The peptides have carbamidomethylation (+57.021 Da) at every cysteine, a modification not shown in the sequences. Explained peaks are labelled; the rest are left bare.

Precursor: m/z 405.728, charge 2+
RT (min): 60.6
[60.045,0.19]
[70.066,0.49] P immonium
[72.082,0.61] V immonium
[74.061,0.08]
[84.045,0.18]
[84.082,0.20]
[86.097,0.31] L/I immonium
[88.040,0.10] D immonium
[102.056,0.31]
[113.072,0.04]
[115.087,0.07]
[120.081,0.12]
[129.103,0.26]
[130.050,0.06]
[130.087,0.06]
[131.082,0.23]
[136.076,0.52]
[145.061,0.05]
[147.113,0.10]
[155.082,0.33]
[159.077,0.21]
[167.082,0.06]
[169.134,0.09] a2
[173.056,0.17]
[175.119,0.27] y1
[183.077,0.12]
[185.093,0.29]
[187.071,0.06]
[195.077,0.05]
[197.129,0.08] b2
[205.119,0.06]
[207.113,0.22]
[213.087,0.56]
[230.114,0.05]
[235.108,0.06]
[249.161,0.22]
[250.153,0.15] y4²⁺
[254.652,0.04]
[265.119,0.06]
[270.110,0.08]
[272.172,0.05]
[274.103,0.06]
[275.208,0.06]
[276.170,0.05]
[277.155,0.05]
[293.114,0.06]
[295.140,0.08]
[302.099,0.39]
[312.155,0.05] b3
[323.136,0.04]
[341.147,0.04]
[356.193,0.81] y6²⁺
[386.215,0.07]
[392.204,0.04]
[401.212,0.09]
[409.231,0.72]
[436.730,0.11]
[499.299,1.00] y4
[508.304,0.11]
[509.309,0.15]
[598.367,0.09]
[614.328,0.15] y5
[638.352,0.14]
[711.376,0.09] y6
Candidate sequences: {"VPDPINR": "95%"}
Elemental formula: C35H59N11O11; Matched intensity: 36%; Cleavages seen: 4 of 6

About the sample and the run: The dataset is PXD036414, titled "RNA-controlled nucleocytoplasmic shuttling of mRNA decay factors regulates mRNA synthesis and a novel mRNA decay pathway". The material is from Saccharomyces cerevisiae. Sample conditions: treatment: anti-FLAG pull-down (bait Xrn1-FLAG); extract: SDS-PAGE in-gel tryptic digest. Proteins were cut into peptides with trypsin. Instrument used: Q Exactive. Fragmentation used: HCD.